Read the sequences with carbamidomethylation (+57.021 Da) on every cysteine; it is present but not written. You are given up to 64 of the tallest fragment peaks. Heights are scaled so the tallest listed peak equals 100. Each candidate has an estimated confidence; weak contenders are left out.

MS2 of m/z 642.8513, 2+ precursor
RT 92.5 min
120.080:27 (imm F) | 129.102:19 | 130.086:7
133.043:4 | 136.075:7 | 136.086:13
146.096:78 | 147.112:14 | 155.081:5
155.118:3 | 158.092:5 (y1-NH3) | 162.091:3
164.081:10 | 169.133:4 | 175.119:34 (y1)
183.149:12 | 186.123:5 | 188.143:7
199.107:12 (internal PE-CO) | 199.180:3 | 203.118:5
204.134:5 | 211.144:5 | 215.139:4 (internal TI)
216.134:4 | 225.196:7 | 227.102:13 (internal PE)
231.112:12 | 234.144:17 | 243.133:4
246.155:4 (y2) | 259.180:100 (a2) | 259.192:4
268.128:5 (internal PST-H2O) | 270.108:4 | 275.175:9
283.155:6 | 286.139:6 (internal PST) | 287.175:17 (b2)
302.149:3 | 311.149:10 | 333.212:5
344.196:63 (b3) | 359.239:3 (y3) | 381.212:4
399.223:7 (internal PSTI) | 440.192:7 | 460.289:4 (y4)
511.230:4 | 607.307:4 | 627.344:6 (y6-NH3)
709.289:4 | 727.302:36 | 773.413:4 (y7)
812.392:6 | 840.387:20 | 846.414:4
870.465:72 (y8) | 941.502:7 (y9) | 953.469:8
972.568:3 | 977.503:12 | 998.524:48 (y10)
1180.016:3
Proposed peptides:
1. [Delta:H(2)C(2)]-LFGAPEPSTIAR (prob. 85%)
Modifications: an acetaldehyde adduct on the N-terminus | Calculated mass: 1283.6874 Da | Precursor mass error: +0.5 ppm | Cleavages seen: 8 of 11 | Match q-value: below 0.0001 | Stretches of unproven order: L1-F2, E6-S8

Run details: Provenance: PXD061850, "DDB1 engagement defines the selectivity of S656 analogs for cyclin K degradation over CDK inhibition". Source species: Homo sapiens. The sample: strain: OCI-AML5; material: cells. Proteolysis was carried out with trypsin. Fragmentation was carried out by HCD, with Q Exactive HF as the instrument.